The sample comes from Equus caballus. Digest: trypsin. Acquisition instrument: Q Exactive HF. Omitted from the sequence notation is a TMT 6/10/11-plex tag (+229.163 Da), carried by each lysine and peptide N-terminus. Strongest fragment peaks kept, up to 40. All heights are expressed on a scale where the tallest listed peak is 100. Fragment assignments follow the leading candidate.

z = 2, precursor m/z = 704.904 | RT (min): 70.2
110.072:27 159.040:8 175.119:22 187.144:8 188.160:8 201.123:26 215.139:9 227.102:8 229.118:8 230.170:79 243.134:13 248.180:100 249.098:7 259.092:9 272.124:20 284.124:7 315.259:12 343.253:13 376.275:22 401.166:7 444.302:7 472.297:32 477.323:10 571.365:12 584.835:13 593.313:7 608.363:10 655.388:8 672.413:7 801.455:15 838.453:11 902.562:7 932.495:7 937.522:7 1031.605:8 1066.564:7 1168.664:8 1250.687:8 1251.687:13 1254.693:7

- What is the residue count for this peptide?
  It contains 8 residues.

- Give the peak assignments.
  376.275 (y_1), 477.323 (y_2), 608.363 (y_3), 838.453 (y_5), 937.522 (y_6), 1066.564 (y_7), 343.253 (b_1), 472.297 (b_2), 571.365 (b_3), 672.413 (b_4), 801.455 (b_5), 932.495 (b_6), 315.259 (a_1), 444.302 (a_2), 230.170 (tag ion)

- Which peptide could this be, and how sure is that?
  1. LEVTEMTK (confidence 0.99)

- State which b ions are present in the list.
  b1, b2, b3, b4, b5 and b6.

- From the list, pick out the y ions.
  y1, y2, y3, y5, y6 and y7.

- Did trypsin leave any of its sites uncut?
  None were missed.

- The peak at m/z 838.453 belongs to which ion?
  m/z 838.453 represents y_5, namely the last 5 residues (TEMTK), charge 1+.